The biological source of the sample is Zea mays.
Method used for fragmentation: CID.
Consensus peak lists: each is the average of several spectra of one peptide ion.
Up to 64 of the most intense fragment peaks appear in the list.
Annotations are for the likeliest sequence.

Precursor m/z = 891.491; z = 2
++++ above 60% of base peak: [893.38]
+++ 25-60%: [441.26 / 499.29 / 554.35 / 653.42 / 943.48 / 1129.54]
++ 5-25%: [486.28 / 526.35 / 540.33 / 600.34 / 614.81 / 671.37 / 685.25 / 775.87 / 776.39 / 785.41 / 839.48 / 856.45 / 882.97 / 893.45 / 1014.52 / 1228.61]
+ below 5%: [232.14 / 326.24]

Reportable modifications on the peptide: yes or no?
Yes. To be listed: deamidation on N7.

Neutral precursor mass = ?
Computed: 1780.967 Da. Method: (m/z − 1.00728) × 2.

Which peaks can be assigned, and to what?
232.14 -> y2 +GR, 499.29 -> y5 +PGL, 600.34 -> y6 +T, 671.37 -> y7 +A, 785.41 -> y8 +N, 856.45 -> y9 +A, 943.48 -> y10 +S, 1014.52 -> y11 +A, 1129.54 -> y12 +N[Deamidated], 1228.61 -> y13 +V, 614.81 -> y13 2+, 326.24 -> b3 +VLL, 441.26 -> b4 +D, 554.35 -> b5 +I, 653.42 -> b6 +V, 839.48 -> b8 +N[Deamidated]A, 776.39 -> y16-H2O 2+, 526.35 -> a5, 882.97 -> precursor-NH3 2+

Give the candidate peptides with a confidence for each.
VLLDIVN[Deamidated]ASANATPGLGR 0.99

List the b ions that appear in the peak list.
b3, b4, b5, b6 and b8.

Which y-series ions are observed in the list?
y2, y5, y6, y7, y8, y9, y10, y11, y12 and y13.

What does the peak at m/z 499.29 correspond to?
That's y5 at m/z 499.29, in other words the last 5 residues (PGLGR), charge 1+.